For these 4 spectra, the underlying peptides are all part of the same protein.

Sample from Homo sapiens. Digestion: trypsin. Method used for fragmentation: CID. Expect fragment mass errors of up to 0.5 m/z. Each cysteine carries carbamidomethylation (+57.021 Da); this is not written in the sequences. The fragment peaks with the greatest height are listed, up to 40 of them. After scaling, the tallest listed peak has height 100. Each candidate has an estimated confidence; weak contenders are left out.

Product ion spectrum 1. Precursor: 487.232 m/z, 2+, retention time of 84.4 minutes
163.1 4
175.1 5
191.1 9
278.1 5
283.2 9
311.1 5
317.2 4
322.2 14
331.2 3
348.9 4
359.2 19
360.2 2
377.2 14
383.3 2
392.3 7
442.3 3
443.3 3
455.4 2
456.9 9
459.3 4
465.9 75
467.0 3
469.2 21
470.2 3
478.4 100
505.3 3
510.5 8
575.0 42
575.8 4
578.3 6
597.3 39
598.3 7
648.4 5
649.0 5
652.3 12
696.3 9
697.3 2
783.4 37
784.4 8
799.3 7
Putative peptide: [+43.0058]-FSVQM[+15.9949]FR, 90%
Marked peaks: 163.1 -> a1, 175.1 -> y1, 191.1 -> b1, 278.1 -> b2, 322.2 -> y2, 359.2 -> b3-H2O, 377.2 -> b3, 392.3 -> y6++, 469.2 -> y3, 470.2 -> y3 13C, 478.4 -> p-H2O++, 505.3 -> b4, 597.3 -> y4, 598.3 -> y4 13C, 652.3 -> b5, 696.3 -> y5, 697.3 -> y5 13C, 783.4 -> y6, 784.4 -> y6 13C, 799.3 -> b6

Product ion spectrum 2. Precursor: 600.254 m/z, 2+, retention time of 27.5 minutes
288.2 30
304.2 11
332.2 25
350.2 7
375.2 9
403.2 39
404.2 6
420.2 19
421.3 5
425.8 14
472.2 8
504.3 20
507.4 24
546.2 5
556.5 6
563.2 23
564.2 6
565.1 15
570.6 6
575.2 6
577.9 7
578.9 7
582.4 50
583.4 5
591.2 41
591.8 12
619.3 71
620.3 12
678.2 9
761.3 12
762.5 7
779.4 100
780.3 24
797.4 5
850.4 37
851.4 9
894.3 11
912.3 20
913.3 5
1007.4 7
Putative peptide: EGYACDTDLR, 99%
Marked peaks: 288.2 -> y2, 332.2 -> b3-H2O, 350.2 -> b3, 403.2 -> y3 or b4-H2O, 425.8 -> y7++, 504.3 -> y4, 507.4 -> y8++, 563.2 -> b5-H2O, 564.2 -> b5-H2O 13C, 591.2 -> p-H2O++, 619.3 -> y5, 620.3 -> y5 13C, 678.2 -> b6-H2O, 761.3 -> y6-H2O, 762.5 -> y6-H2O 13C, 779.4 -> y6, 780.3 -> y6 13C, 797.4 -> b7, 850.4 -> y7, 851.4 -> y7 13C, 894.3 -> b8-H2O, 912.3 -> b8, 913.3 -> b8 13C, 1007.4 -> b9-H2O

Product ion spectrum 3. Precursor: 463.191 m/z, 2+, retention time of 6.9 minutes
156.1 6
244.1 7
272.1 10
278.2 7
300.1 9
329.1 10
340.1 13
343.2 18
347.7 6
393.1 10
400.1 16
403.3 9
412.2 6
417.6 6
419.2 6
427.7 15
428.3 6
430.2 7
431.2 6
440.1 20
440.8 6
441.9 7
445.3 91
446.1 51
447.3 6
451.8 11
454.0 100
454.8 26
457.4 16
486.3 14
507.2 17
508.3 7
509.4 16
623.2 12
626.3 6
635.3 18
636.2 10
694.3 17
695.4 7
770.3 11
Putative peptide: ACAHWSGH, 99%
Marked peaks: 156.1 -> y1, 300.1 -> y3, 347.7 -> y6++, 412.2 -> a4, 427.7 -> y7++, 440.1 -> b4, 454.0 -> p-H2O++, 486.3 -> y4, 623.2 -> y5, 626.3 -> b5, 694.3 -> y6, 770.3 -> b7

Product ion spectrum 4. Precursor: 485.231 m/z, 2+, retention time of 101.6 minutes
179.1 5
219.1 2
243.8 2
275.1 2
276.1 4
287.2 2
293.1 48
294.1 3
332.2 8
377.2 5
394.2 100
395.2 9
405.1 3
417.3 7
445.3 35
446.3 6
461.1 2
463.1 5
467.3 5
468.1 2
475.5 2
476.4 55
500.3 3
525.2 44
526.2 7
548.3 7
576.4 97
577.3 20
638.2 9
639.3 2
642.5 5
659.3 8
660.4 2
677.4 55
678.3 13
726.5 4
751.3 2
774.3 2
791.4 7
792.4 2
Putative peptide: FALLMTNC, 99%
Marked peaks: 179.1 -> y1, 219.1 -> b2, 275.1 -> y2-H2O, 276.1 -> y2-NH3, 293.1 -> y2, 332.2 -> b3, 377.2 -> y3-NH3, 394.2 -> y3, 395.2 -> y3 13C, 417.3 -> a4, 445.3 -> b4, 446.3 -> b4 13C, 476.4 -> p-H2O++, 525.2 -> y4, 526.2 -> y4 13C, 548.3 -> a5, 576.4 -> b5, 577.3 -> b5 13C, 638.2 -> y5, 639.3 -> y5 13C, 659.3 -> b6-H2O, 677.4 -> b6, 678.3 -> b6 13C, 791.4 -> b7, 792.4 -> b7 13C

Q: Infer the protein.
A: Uromodulin (UMOD, P07911).

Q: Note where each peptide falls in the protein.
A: EGYACDTDLR (191-200), ACAHWSGH (247-254), FALLMTNC (499-506), FSVQMFR (548-554).

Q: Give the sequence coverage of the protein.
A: That is 33 of 640 residues, so 5%.